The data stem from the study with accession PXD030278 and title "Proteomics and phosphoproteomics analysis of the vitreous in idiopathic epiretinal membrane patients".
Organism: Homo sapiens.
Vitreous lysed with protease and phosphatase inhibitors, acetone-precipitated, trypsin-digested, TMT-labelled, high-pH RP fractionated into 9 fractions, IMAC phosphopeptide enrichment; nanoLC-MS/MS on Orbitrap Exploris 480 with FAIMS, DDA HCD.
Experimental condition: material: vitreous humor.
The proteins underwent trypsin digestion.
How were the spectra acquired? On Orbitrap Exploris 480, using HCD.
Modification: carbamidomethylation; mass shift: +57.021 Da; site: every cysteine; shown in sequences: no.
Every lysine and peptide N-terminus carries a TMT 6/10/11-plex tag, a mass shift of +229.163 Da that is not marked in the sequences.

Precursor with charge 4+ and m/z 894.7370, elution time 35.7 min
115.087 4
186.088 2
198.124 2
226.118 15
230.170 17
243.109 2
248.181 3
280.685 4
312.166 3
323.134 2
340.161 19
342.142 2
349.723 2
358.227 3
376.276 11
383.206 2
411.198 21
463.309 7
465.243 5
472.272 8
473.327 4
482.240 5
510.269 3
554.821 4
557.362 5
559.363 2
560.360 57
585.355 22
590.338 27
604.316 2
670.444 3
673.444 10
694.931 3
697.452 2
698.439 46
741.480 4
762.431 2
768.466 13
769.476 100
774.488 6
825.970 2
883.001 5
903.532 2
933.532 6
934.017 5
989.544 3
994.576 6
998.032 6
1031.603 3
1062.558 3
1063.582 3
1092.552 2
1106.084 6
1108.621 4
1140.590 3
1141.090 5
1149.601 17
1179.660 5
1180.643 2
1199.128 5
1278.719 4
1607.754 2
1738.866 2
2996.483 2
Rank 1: QNLLAPQNAVSSEETNDFKQETLPSK, high
Error: +2.8 ppm | Cleavages seen: 24 of 25 | Protein: Osteopontin (SPP1, P10451) | Position in protein: 52-77 | Organism: Homo sapiens | Measured neutral mass: 3574.919 Da | Residues the ladder does not order: P6-Q7
Peak identities:
115.087 4 unassigned
186.088 2 int NA
198.124 2 int PQ-CO
226.118 15 int PQ
230.170 17 tag ion
243.109 2 int QN
248.181 3 unassigned
280.685 4 y3(2+)
312.166 3 unassigned
323.134 2 unassigned
340.161 19 int PQN
342.142 2 unassigned
349.723 2 unassigned
358.227 3 b1
376.276 11 y1
383.206 2 unassigned
411.198 21 int APQN
463.309 7 y2
465.243 5 unassigned
472.272 8 b2
473.327 4 unassigned
482.240 5 unassigned
510.269 3 int PQNAV
554.821 4 unassigned
557.362 5 a3
559.363 2 unassigned
560.360 57 y3
585.355 22 b3
590.338 27 unassigned
604.316 2 unassigned
670.444 3 a4
673.444 10 y4
694.931 3 y8(2+)
697.452 2 unassigned
698.439 46 b4
741.480 4 a5
762.431 2 int FKQE
768.466 13 y9(2+)
769.476 100 b5
774.488 6 y5
825.970 2 y10(2+)
883.001 5 y11(2+)
903.532 2 y6
933.532 6 y12(2+)
934.017 5 unassigned
989.544 3 y13-NH3(2+)
994.576 6 b7
998.032 6 y13(2+)
1031.603 3 y7
1062.558 3 y14(2+)
1063.582 3 unassigned
1092.552 2 unassigned
1106.084 6 y15(2+)
1108.621 4 b8
1140.590 3 y16-H2O(2+)
1141.090 5 y16-NH3(2+)
1149.601 17 y16(2+)
1179.660 5 b9
1180.643 2 unassigned
1199.128 5 y17(2+)
1278.719 4 b10
1607.754 2 unassigned
1738.866 2 unassigned
2996.483 2 unassigned